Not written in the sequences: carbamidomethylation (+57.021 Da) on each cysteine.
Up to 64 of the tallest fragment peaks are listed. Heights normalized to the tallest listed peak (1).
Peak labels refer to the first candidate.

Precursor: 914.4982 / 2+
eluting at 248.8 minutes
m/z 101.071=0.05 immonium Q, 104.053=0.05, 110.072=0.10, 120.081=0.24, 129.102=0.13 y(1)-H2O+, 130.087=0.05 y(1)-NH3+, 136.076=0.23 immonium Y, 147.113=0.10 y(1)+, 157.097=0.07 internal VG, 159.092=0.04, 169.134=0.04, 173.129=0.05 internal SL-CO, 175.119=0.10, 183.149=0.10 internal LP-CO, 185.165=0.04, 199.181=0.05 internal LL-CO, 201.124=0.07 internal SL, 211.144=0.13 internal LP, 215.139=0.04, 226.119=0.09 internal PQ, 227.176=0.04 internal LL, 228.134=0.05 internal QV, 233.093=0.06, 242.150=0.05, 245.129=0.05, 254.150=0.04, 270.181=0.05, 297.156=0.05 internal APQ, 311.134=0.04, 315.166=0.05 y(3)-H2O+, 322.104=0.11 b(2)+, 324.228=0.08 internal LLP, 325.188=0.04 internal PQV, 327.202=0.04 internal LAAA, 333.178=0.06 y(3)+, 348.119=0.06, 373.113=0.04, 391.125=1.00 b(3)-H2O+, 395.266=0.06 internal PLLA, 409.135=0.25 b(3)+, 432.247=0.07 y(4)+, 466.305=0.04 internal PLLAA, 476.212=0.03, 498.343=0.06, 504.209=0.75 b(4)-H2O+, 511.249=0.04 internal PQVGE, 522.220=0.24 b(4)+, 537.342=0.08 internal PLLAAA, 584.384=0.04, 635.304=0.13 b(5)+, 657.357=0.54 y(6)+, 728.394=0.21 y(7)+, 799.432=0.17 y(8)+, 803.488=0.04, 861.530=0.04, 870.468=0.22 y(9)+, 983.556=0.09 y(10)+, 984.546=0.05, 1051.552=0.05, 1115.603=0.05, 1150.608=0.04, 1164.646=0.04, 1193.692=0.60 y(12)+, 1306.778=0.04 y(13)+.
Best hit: [Carbamyl]-DYSLLPLLAAAPQVGEK, firm
Modifications: carbamylation on the N-terminus | Formula: C83H134N20O26 | Calculated monoisotopic mass: 1826.9778 Da | Mass error: +2.2 ppm | Share of listed intensity explained: 81% | Cleavages seen: 12 of 16 | Protein's organism: Homo sapiens | Precursor neutral mass: 1826.982 Da | Stretches of unproven order: D1-Y2, P6-L7, P12-Q13, G15-E16

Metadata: The sample was taken from Homo sapiens. The sample: material: cell line; strain: SNU119. Protein cleavage by trypsin. The spectra were recorded with HCD fragmentation.